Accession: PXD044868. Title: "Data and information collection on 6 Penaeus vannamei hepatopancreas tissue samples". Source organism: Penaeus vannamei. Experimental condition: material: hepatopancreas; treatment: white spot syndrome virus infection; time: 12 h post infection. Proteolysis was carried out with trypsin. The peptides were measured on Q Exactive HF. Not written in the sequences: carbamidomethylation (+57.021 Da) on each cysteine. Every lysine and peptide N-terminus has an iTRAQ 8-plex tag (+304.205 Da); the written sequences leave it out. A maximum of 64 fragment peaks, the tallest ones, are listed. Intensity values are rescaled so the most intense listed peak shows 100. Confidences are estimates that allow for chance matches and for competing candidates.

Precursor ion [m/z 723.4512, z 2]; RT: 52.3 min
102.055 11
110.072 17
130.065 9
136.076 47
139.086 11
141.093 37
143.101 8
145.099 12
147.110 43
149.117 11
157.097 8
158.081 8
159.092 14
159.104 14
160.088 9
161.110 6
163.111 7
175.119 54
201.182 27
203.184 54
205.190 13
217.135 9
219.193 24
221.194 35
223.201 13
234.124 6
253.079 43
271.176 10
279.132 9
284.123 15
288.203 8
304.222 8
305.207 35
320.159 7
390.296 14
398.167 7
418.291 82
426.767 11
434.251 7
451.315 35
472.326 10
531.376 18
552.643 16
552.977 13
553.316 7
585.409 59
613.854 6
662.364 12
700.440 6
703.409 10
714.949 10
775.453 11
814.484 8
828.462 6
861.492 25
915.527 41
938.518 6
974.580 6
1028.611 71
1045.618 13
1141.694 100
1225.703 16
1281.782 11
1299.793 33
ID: LLTNDIALIR
Conf.: tentative, 50%
Competing matches: LLTNDLALIR, tentative, 50%
The I/L forms fit the peaks equally well.
Observed mass: 1444.888 Da
Marked peaks, assuming the first:
- 1141.694: b8-NH3
- 418.291: b1
- 1028.611: y9
- 585.409: y5
- 175.119: y1
- 915.527: y8
- 861.492: b5
- 531.376: b2
- 390.296: a1
- 1045.618: b7
- 472.326: y4
- 714.949: parent-NH3 2+
- 271.176: y2-NH3
- 814.484: y7
- 288.203: y2
- 974.580: b6
- 700.440: y6